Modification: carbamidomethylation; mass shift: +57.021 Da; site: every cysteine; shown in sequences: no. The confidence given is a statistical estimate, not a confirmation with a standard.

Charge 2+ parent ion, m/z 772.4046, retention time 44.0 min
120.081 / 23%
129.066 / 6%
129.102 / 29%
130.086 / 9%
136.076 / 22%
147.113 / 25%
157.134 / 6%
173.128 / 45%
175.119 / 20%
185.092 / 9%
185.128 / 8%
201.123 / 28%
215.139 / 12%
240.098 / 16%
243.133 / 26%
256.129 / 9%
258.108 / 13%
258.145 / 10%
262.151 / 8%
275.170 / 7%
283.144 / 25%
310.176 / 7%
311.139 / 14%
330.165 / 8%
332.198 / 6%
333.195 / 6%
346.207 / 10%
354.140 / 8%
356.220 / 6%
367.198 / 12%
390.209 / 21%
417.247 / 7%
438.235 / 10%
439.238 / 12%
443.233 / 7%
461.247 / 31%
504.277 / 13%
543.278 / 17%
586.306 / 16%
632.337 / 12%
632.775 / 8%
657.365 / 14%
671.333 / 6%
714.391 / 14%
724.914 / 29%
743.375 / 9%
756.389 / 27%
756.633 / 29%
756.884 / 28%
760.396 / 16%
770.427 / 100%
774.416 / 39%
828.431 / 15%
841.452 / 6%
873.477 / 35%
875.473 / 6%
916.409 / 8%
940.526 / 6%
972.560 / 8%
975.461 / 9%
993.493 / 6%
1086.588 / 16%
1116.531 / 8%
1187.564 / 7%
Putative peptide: TVEQNVLQQSAAQK
Match confidence: confident
Elemental formula: C64H110N20O24
Share of listed intensity explained: 28%
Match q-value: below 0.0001
Species: Homo sapiens
Assignments: y1 at 147.113, y2 at 275.170, y3 at 346.207, y4 at 417.247, y5 at 504.277, y6 at 632.337, y7 at 760.396, y8 at 873.477, y10 at 1086.588, b2 at 201.123, b3 at 330.165, b6 at 671.333, y1-18 at 129.102, y1-17 at 130.086, y2-17 at 258.145, y7-17 at 743.375, a2 at 173.128
Further peaks fit a co-eluting peptide: FYEQM[Oxidation]NGPVAGASR (2+, m/z 771.86): y1 at 175.119, y2 at 262.151, b2 at 311.139, y4 at 390.209, y5 at 461.247, y7 at 657.365, y8 at 714.391, y9 at 828.431, y10 at 975.461

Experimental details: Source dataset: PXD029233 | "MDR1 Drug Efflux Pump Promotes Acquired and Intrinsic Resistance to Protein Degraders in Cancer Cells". This one is from Homo sapiens. Sample conditions: strain: SUM159; material: cancer cells; resistance: MZ1-resistant; extract: total proteome. Proteolysis was carried out with trypsin. MS2 fragmentation method: HCD.